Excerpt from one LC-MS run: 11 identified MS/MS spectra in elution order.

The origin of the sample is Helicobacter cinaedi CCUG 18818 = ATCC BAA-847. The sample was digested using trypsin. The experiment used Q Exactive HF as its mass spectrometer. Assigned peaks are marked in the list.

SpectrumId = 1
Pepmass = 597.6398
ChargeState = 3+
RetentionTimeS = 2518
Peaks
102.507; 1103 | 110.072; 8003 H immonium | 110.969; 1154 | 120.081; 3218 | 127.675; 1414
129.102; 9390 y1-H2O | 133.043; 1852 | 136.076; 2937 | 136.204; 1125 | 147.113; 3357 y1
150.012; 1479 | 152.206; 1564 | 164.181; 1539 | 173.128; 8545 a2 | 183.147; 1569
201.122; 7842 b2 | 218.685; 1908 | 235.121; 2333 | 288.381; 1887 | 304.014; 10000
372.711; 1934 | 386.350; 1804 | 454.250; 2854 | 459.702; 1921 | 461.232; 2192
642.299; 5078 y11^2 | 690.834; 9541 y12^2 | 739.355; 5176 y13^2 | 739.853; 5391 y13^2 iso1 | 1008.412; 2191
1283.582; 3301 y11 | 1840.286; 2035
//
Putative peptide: SLIPPPQQESHNTTNK
Chance of being right: 0.90
Molecular formula: C76H123N23O27
Mass error: +0.9 ppm
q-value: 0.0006
Residues whose order the peaks leave open: S1-L2, P6-N15

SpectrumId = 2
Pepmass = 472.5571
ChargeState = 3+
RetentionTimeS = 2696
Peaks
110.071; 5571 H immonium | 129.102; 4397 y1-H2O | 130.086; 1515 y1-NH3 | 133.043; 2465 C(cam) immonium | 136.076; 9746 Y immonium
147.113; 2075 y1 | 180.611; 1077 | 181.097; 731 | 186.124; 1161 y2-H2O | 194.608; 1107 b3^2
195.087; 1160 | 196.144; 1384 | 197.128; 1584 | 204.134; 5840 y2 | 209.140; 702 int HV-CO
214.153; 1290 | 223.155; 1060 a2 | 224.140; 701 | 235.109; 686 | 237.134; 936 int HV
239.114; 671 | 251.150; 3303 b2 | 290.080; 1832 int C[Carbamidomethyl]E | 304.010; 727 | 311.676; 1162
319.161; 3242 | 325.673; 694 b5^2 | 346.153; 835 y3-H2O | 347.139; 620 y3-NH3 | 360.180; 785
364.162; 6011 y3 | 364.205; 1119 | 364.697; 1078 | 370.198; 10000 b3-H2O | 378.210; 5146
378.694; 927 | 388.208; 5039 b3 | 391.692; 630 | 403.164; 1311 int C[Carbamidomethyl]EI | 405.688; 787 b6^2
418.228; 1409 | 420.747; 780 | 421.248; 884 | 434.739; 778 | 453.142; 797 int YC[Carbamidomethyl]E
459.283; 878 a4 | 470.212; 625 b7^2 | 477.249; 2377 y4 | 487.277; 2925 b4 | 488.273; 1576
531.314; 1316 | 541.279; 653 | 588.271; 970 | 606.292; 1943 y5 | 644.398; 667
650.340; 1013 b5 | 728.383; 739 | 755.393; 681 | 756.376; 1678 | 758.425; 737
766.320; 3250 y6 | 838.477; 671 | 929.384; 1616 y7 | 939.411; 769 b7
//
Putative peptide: HLHVYC[Carbamidomethyl]EIC[Carbamidomethyl]GK
Chance of being right: 0.99
Molecular formula: C61H94N18O17S2
Mass error: +0.6 ppm
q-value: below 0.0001
Residues whose order the peaks leave open: H1-L2

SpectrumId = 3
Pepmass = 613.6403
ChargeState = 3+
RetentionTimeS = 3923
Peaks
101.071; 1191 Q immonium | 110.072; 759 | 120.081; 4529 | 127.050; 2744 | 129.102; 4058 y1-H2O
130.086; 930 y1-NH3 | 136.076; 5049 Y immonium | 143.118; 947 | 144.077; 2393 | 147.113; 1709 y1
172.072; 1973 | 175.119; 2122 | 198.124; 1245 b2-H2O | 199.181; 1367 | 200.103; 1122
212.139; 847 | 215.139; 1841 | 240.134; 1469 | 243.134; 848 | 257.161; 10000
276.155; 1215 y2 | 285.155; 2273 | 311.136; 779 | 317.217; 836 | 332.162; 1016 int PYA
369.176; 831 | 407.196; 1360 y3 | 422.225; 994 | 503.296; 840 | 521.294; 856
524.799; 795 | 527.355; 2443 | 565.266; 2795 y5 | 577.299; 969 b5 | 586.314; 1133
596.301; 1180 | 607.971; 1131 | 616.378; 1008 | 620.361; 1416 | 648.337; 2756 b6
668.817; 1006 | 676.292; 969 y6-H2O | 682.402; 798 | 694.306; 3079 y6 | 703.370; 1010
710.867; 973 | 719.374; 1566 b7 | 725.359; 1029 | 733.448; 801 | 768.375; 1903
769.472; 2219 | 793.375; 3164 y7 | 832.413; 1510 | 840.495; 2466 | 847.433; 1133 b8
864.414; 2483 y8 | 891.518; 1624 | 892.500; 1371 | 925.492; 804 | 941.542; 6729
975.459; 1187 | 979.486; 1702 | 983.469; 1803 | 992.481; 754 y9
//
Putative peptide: KSTPYAAQQAVESAMEK
Chance of being right: 0.90
Molecular formula: C78H127N21O28S
Mass error: +6.0 ppm
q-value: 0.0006
Residues whose order the peaks leave open: K1-Y5, S13-A14

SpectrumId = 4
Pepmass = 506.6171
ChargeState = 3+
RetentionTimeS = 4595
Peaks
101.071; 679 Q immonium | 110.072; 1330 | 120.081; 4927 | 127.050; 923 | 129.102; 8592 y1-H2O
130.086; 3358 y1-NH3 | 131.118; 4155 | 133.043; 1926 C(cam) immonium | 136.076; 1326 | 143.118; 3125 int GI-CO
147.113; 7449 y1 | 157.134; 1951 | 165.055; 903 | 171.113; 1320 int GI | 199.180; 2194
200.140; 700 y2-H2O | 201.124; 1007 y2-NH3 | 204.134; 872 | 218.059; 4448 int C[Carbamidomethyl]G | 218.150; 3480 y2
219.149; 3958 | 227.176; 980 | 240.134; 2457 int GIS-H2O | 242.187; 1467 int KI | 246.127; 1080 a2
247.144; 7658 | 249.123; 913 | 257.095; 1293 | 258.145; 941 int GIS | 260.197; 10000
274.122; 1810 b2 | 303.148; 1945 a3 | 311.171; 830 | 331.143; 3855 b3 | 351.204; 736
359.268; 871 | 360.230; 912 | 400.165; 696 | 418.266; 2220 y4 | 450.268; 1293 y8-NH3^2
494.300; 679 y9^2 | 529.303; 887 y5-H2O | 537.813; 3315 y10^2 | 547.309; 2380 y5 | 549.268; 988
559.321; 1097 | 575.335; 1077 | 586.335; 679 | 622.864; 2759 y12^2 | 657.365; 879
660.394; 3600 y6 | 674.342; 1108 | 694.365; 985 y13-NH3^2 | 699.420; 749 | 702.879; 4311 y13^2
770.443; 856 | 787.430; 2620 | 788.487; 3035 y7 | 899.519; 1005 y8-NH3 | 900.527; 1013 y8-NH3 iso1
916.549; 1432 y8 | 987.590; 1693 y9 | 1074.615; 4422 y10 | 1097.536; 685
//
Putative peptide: IC[Carbamidomethyl]GISAQKIESLAK
Chance of being right: 0.99
Molecular formula: C65H116N18O21S
Mass error: +0.8 ppm
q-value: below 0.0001
Residues whose order the peaks leave open: S11-L12

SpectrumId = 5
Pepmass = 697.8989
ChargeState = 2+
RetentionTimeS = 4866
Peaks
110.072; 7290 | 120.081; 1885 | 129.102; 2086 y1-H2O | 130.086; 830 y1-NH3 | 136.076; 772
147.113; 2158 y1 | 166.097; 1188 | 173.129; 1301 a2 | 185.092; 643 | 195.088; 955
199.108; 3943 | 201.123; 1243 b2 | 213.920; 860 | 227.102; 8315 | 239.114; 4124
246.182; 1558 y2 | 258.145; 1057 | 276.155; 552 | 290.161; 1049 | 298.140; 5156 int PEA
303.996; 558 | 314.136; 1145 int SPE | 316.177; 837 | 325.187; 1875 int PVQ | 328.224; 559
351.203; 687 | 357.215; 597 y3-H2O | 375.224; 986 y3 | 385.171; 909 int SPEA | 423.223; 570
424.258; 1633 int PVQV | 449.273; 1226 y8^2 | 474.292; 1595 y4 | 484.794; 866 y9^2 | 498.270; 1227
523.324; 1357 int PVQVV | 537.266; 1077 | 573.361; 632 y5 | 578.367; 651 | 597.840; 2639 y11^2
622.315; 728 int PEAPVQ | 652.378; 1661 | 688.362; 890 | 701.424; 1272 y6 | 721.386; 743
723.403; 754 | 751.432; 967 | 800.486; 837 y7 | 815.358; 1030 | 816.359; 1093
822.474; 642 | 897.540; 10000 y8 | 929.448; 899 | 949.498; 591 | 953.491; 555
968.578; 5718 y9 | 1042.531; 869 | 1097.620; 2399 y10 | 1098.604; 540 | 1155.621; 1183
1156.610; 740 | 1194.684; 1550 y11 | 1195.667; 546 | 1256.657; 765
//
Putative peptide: ISPEAPVQVVEVK
Chance of being right: 0.99
Molecular formula: C63H107N15O20
Mass error: +1.1 ppm
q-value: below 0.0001
Residues whose order the peaks leave open: I1-S2
Another precursor seems to contribute: HTLLIYDNFEK/2 at m/z 696.86, with b2 239.114, y2 276.155, y3 423.223, y4 537.266, b5 578.367, y6 815.358

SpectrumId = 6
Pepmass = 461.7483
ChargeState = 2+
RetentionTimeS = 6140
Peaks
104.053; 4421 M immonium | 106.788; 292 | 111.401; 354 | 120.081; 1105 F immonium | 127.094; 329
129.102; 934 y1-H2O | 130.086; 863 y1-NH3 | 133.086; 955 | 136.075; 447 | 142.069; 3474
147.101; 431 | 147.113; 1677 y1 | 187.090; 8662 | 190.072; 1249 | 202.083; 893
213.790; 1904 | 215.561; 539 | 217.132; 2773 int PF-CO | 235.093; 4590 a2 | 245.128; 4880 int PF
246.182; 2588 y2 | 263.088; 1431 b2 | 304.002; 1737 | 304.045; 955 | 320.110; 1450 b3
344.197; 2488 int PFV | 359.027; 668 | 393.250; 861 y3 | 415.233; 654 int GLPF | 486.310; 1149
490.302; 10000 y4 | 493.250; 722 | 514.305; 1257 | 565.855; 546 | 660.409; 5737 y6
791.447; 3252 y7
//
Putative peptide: MMGLPFVK
Chance of being right: 0.99
Molecular formula: C43H71N9O9S2
Mass error: +0.5 ppm
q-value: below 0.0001
Residues whose order the peaks leave open: none

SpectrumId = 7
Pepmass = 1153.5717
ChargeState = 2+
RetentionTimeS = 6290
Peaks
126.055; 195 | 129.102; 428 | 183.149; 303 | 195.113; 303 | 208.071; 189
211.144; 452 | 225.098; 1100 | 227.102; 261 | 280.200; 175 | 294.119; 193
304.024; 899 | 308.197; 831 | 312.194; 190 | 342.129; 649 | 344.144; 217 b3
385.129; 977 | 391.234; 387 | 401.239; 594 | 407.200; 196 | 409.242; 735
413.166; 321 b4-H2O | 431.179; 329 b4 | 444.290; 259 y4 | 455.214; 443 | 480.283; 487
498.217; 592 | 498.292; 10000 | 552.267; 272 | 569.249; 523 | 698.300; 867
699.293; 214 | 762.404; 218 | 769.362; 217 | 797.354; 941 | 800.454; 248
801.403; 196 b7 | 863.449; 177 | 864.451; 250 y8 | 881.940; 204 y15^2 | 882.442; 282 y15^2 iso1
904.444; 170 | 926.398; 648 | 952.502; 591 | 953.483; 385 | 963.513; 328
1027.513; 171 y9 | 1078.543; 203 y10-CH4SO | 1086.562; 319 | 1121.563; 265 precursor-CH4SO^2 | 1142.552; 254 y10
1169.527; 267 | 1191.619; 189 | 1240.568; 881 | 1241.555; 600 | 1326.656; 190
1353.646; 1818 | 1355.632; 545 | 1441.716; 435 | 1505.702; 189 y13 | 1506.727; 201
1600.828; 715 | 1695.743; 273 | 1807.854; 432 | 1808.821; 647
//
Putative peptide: IDDSIKESYLDYSM[Oxidation]SVIVGR
Chance of being right: 0.90
Molecular formula: C100H160N24O36S
Mass error: +6.1 ppm
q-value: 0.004
Residues whose order the peaks leave open: I1-D3, K6-E7, S8-L10, S13-V16, I17-R20

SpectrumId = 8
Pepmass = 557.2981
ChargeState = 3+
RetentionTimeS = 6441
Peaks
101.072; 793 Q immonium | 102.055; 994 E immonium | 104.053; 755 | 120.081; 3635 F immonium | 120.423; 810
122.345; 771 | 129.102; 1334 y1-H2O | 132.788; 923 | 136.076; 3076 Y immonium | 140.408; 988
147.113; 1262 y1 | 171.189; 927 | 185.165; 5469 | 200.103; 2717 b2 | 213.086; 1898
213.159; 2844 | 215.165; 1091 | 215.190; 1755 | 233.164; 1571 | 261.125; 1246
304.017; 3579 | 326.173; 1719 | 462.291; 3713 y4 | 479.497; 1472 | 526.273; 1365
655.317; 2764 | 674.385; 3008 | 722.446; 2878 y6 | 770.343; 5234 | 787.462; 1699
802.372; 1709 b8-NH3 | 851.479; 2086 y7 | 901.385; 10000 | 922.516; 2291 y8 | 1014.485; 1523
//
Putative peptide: AQYGLSQAEFITTLK
Chance of being right: 0.90
Molecular formula: C76H120N18O24
Mass error: +0.1 ppm
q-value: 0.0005
Residues whose order the peaks leave open: A1-Q2, Y3-Q7, F10-I11, T12-L14

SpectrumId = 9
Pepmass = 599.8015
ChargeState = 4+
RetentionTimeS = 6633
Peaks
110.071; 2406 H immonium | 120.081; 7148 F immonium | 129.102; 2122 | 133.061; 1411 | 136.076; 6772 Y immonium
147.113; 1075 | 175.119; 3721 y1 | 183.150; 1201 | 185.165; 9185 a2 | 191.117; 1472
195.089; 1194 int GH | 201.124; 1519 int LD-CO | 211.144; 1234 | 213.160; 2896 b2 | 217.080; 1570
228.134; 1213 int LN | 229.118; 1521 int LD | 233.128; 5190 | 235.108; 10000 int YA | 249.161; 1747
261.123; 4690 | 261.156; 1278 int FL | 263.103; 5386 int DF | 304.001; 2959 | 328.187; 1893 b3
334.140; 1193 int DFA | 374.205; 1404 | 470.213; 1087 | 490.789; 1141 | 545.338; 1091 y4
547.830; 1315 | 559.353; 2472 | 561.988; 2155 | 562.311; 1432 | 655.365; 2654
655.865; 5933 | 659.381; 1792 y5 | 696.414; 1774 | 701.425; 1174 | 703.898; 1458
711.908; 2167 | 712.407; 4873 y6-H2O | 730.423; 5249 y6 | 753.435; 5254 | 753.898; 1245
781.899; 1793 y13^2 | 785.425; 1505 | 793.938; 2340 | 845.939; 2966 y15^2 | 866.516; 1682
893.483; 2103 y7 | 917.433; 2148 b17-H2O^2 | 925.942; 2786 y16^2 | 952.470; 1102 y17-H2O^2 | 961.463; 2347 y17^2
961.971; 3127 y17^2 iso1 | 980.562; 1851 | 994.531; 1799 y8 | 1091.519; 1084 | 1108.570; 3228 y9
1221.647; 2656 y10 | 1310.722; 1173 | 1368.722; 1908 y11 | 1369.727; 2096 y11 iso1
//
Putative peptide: VLDFAC[Carbamidomethyl]GAGHFLNTYANELKR
Chance of being right: 0.99
Molecular formula: C107H162N30O31S
Mass error: +1.1 ppm
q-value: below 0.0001
Residues whose order the peaks leave open: V1-L2, G7-A8, G9-H10, E18-K20
Another precursor seems to contribute: IPYISELNIGHSIIAR/3 at m/z 599.34, with b2 211.144, b3 374.205, y5 559.353, y6 696.414, y7 753.435, y8 866.516, y9 980.562

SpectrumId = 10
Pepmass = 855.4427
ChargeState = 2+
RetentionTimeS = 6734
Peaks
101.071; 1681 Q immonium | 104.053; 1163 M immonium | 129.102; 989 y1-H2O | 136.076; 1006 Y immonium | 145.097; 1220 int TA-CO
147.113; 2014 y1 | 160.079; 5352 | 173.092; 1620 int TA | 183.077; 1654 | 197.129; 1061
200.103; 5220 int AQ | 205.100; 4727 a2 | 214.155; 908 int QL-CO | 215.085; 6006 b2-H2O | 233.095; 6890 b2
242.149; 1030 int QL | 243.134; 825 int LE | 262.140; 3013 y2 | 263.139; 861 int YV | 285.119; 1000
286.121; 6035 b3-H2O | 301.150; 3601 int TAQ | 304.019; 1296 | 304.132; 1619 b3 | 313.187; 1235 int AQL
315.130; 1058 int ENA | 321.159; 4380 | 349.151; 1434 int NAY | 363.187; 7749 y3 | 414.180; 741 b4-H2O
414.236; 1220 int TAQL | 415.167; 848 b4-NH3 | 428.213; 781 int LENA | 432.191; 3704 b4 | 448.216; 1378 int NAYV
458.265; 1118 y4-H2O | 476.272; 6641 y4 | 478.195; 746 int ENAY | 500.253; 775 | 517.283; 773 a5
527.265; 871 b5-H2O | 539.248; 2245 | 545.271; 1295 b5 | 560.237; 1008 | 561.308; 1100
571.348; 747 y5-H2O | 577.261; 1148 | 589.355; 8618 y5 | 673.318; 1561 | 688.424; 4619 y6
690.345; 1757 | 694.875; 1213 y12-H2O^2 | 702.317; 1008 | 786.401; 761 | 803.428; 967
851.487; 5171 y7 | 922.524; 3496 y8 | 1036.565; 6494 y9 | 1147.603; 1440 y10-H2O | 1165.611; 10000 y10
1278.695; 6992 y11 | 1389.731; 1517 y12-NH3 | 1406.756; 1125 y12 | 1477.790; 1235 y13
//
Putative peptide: MTAQLENAYVLLTDK
Chance of being right: 0.99
Molecular formula: C75H124N18O25S
Mass error: +0.2 ppm
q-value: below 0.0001
Residues whose order the peaks leave open: M1-T2

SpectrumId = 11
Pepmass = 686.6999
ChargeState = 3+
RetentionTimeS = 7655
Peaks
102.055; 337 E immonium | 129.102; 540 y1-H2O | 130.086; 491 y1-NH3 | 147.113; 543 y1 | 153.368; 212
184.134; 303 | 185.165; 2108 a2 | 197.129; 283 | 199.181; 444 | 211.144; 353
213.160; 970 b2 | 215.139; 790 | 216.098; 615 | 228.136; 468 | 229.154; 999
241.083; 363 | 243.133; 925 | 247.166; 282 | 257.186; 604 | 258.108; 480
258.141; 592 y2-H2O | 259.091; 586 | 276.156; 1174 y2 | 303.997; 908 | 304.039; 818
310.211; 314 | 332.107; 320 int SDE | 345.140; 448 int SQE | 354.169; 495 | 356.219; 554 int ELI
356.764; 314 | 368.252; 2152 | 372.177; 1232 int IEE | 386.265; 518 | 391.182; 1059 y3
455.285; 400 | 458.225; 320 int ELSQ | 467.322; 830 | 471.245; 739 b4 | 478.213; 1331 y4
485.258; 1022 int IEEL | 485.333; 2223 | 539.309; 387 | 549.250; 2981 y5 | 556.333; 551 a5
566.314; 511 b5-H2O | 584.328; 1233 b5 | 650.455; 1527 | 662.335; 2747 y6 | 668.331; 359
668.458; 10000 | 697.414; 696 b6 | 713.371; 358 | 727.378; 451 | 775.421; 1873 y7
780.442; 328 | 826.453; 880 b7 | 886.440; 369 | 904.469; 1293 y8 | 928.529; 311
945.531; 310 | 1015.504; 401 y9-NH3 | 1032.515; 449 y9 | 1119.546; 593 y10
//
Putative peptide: VIEELIELSQELIASDEK
Chance of being right: 0.99
Molecular formula: C90H152N20O34
Mass error: -0.1 ppm
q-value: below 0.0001
Residues whose order the peaks leave open: V1-I2